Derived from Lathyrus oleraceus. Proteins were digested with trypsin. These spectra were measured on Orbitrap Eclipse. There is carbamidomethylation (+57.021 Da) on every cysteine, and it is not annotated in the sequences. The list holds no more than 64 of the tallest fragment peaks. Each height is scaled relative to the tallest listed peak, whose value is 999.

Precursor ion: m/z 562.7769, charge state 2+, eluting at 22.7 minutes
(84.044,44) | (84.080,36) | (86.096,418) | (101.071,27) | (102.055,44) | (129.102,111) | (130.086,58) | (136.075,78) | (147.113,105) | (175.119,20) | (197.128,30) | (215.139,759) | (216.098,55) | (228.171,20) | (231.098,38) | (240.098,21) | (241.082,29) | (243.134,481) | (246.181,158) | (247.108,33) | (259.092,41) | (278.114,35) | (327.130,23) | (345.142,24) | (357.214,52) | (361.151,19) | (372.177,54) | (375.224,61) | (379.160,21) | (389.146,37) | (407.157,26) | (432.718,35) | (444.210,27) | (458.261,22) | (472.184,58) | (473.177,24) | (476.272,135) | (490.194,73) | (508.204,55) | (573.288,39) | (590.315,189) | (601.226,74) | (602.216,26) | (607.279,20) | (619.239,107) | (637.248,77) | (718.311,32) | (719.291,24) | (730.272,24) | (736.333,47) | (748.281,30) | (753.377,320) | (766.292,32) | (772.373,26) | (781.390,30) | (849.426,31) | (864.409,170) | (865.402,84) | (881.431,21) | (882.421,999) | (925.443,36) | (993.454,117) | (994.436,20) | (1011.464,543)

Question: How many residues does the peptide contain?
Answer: Residues: 9.

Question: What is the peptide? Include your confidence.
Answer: IEQ[+0.9840]YNTEVK
Confidence in the match: 99%

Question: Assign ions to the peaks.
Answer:
mz,ion
882.421,y7
215.139,a2
1011.464,y8
243.134,b2
86.096,immonium L/I
753.377,y6
590.315,y5
864.409,y7-H2O
246.181,y2
476.272,y4
993.454,y8-H2O
129.102,y1-H2O
147.113,y1
865.402,y7-NH3
136.075,immonium Y
375.224,y3
130.086,y1-NH3
508.204,int. Q[+0.9840]YNT
216.098,int. NT
372.177,b3
357.214,y3-H2O
84.044,immonium E-H2O
102.055,immonium E
259.092,int. EQ[+0.9840]
573.288,y5-NH3
231.098,int. TE
84.080,immonium K-NH3
278.114,int. YN
241.082,int. EQ[+0.9840]-H2O
444.210,int. NTEV
407.157,int. Q[+0.9840]YN
345.142,int. NTE
327.130,int. NTE-H2O
458.261,y4-H2O
379.160,int. YNT
228.171,y2-H2O
994.436,y8-NH3
361.151,int. YNT-H2O